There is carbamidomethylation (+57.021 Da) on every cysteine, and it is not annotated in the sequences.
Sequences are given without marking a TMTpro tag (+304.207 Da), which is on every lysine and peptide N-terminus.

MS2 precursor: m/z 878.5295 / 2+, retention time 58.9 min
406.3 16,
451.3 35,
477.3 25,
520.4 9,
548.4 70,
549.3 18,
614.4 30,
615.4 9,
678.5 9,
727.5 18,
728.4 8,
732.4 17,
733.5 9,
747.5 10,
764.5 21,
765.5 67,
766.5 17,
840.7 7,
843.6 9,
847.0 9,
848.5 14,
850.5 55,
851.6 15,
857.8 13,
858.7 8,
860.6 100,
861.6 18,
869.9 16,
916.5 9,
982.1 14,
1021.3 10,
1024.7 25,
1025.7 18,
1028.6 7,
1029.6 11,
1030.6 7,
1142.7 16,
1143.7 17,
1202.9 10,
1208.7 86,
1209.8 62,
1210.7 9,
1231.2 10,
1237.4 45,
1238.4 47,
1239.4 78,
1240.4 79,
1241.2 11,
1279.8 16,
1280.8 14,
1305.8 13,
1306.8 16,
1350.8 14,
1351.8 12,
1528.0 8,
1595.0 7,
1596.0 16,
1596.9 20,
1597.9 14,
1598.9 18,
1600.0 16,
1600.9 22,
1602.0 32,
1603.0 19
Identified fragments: 406.3 (b_1+); 451.3 (y_1+); 477.3 (b_2+); 520.4 (a_3+); 548.4 (b_3+); 549.3 (b_3+ iso1); 614.4 (y_2+); 615.4 (y_2+ iso1); 727.5 (y_3+); 728.4 (y_3+ iso1); 732.4 (b_5+); 733.5 (b_5+ iso1); 840.7 (y_4+); 916.5 (b_7+); 1024.7 (y_6+); 1025.7 (y_6+ iso1); 1029.6 (b_8+); 1030.6 (b_8+ iso1); 1142.7 (b_9+); 1208.7 (y_8+); 1209.8 (y_8+ iso1); 1279.8 (y_9+); 1280.8 (y_9+ iso1); 1305.8 (b_10+); 1350.8 (y_10+); 1351.8 (y_10+ iso1)
Putative peptide: TAAPSPSLLYK
Chance of being right: 0.99
Calculated mass: 1755.0428 Da
Matched intensity: 39%
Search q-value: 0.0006
Precursor neutral mass: 1755.044 Da

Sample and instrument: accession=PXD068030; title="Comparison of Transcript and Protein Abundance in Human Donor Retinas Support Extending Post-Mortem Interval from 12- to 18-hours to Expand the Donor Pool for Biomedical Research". The sample originates from Homo sapiens. Sample details: material: retina (macular punch inferior to fovea); mixed in multiplex: post-mortem interval 12 h and 18 h, 7 donors; fraction: high pH fraction 31% acetonitrile. Protein cleavage by trypsin. Mass spectrometer: Orbitrap Eclipse. Fragmentation method: CID. The fragment scans are low resolution (about ±0.5 m/z).